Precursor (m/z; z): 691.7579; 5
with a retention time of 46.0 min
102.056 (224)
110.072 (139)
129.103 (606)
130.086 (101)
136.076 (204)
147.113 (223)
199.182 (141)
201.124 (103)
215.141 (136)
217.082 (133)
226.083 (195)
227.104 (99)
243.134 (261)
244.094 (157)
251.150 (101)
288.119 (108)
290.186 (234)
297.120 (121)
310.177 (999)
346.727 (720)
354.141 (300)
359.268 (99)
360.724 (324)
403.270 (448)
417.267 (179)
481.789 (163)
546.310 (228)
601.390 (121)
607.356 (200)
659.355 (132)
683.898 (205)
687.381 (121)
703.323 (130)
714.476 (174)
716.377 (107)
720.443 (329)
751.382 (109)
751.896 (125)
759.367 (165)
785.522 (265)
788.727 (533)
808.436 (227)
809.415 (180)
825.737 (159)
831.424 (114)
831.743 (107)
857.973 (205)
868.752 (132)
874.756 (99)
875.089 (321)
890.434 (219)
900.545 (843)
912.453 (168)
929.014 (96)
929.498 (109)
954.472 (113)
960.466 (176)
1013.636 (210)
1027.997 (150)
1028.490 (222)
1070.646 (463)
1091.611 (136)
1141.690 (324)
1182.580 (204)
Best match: HLKEVLLEEPEVMKYVSLDEIEKMFDYK - 99%
Elemental formula: C158H248N34O48S2
Monoisotopic mass: 3453.7452 Da
Precursor error: +2.3 ppm
Intensity explained: 43%
Bond coverage: 14 of 27
Protein match: Adenylosuccinate lyase (purB, Q6LYM0)
Position in protein: 401-428
Taxon: Methanococcus maripaludis
Neutral mass: 3453.753 Da
Peak annotations:
y1 147.113
y2 310.177
y5 703.323
y7 960.466
y12 2+ 759.367
y14 2+ 890.434
y15 2+ 954.472
y19 2+ 1182.580
y19 3+ 788.727
y20 3+ 831.743
y21 3+ 874.756
y22 3+ 912.453
b2 251.150
b5 607.356
b6 720.443
b6 2+ 360.724
b7 2+ 417.267
b8 2+ 481.789
b9 1091.611
b9 2+ 546.310
b11 2+ 659.355
y1-H2O 129.103
y1-NH3 130.086
immonium E 102.056
immonium H 110.072
immonium Y 136.076

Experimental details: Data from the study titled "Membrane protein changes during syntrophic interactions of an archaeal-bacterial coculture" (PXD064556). The study's record names Nitratidesulfovibrio vulgaris str. Hildenborough and Methanococcus maripaludis S2. Recorded for this sample: treatment: monoculture; material: whole cells; medium: CCMA medium, anaerobic, 37 °C; time: stationary phase. Protein digestion was performed with trypsin. MS instrument: Orbitrap Exploris 480 | fragmentation: HCD.